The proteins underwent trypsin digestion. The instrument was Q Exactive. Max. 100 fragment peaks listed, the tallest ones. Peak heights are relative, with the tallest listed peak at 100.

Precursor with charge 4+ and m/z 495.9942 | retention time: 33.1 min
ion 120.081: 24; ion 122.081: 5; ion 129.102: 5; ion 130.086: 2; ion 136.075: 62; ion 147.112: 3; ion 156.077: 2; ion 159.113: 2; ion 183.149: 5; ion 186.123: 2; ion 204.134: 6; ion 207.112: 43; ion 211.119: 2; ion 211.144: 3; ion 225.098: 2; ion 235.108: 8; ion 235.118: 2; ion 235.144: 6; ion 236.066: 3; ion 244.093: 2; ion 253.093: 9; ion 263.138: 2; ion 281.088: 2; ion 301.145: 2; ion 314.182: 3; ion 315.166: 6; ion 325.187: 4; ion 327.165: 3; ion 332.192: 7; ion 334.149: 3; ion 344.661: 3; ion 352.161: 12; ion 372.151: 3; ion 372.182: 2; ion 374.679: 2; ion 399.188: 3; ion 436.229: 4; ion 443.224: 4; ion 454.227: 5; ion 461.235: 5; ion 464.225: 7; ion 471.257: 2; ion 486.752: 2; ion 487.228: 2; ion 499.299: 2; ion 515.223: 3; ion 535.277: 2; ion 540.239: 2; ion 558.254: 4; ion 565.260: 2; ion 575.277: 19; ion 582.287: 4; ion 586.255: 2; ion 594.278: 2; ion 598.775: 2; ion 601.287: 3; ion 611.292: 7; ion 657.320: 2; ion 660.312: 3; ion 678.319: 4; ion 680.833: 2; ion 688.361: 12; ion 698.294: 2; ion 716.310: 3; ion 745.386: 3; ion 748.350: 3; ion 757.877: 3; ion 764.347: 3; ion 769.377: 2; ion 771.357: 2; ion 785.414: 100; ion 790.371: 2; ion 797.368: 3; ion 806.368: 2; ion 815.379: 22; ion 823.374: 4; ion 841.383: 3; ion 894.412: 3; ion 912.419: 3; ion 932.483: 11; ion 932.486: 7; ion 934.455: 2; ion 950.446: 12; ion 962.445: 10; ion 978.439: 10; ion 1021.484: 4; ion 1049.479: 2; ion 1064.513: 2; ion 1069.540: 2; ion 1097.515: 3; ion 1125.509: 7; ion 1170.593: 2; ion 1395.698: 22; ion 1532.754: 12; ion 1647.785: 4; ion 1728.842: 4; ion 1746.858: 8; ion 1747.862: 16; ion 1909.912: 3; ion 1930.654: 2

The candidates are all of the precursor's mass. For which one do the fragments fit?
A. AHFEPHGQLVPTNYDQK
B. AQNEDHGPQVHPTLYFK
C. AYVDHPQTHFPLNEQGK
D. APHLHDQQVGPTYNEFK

The answer is C. The counts of b and y ions that match are 3 for A, 2 for B, 21 for C and 3 for D.

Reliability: almost certain
Fragment annotation: immonium F (120.081) | y1-H2O (129.102) | y1-NH3 (130.086) | immonium Y (136.075) | y1 (147.112) | internal-PL-CO (183.149) | y2-H2O (186.123) | y2 (204.134) | a2 (207.112) | internal-PL (211.144) | internal-DH-CO (225.098) | b2 (235.108) | internal-HP (235.118) | internal-YV-CO (235.144) | internal-NE (244.093) | internal-DH (253.093) | internal-YV (263.138) | y3-H2O (314.182) | y3-NH3 (315.166) | internal-PLN (325.187) | internal-PQT (327.165) | y3 (332.192) | internal-VDH (352.161) | internal-NEQ (372.151) | y4-H2O (443.224) | internal-PLNE (454.227) | y4 (461.235) | internal-HPQT (464.225) | internal-YVDH (515.223) | y9++ (535.277) | y5-NH3 (558.254) | y5 (575.277) | internal-PLNEQ (582.287) | b5 (586.255) | b10++ (598.775) | internal-PQTHF (611.292) | y6 (688.361) | y13-H2O++ (757.877) | y7 (785.414) | b8-H2O (894.412) | b8 (912.419) | y8 (932.483) | a9 (1021.484) | b9 (1049.479) | y9 (1069.540) | y10 (1170.593) | y12 (1395.698) | y13 (1532.754) | y14 (1647.785) | y15-H2O (1728.842) | y15 (1746.858) | y16 (1909.912)